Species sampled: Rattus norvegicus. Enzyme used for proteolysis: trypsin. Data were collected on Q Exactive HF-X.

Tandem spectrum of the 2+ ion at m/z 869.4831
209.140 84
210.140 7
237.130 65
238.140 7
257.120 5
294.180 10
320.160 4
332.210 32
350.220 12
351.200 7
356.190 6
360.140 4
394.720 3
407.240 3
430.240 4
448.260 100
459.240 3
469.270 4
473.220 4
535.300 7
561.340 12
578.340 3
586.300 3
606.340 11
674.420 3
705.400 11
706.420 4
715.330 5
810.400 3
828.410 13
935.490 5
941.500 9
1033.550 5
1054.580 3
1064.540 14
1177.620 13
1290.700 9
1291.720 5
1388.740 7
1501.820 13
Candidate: HVIGGAAVTEEIIPGFK
Certainty: very strong, 99%
Calculated monoisotopic mass: 1736.9461 Da | Precursor mass error: +3.2 ppm | Intensity explained: 84% | From protein: Pyridine nucleotide-disulfide oxidoreductase domain-containing protein 2 (Pyroxd2, Q68FT3) | Protein positions: 67-83 | Order taken from the database: H1-V2, G5-A6, T9-E10, F16-K17
Peak annotations: a2 (209.140); b2 (237.130); y2 (294.180); b3-H2O (332.210); b3 (350.220); y3 (351.200); int. TEE (360.140); b9-H2O^2 (394.720); b4 (407.240); y4 (448.260); b10-H2O^2 (459.240); int. TEEI (473.220); b6 (535.300); y5 (561.340); a7 (578.340); b7 (606.340); y6 (674.420); b8 (705.400); b10 (935.490); y9 (1033.550); b11 (1064.540); b12 (1177.620); b13 (1290.700); y14 (1388.740); y15 (1501.820)